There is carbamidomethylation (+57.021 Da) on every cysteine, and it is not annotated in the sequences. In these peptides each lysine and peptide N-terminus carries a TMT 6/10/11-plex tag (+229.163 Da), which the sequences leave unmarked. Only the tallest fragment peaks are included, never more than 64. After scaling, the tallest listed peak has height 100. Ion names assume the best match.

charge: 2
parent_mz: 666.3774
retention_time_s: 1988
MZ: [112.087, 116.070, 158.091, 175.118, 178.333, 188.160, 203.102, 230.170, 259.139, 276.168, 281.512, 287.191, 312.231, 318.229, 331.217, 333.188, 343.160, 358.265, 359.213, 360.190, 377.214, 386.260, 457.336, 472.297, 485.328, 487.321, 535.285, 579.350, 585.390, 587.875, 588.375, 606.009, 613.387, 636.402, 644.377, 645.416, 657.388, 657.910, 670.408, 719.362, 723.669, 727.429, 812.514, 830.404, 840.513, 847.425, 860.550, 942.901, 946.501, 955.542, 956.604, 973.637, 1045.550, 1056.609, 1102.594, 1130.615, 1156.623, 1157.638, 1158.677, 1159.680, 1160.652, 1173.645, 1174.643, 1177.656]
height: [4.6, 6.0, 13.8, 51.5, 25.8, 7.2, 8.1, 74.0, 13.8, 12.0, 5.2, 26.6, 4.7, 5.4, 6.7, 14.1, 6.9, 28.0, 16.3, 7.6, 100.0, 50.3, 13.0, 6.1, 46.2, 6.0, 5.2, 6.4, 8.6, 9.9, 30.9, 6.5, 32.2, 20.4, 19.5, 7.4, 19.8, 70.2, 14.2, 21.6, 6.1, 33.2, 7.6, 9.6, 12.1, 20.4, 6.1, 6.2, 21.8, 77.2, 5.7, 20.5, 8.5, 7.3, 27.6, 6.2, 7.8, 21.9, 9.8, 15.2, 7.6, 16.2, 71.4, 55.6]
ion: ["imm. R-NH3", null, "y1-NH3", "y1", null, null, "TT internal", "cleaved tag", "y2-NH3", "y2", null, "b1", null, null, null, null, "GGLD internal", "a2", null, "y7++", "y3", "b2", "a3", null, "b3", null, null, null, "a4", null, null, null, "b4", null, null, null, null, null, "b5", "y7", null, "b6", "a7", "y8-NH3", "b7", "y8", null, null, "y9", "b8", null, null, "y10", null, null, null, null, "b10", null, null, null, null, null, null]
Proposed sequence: GVVQGGLDTTR
Chance of being right: 99%
Formula: C53[13C]4H99N16[15N]O19; Monoisotopic mass: 1330.7408 Da; Error: -0.4 ppm; Cleavages seen: 10 of 10; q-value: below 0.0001; Measured neutral mass: 1330.740 Da

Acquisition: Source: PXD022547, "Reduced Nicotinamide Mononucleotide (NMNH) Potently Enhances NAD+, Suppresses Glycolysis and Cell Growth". The sample under study is from Homo sapiens. The sample: material: cultured cells. Digest: trypsin. Instrument: Orbitrap Fusion Lumos (fragmentation by HCD).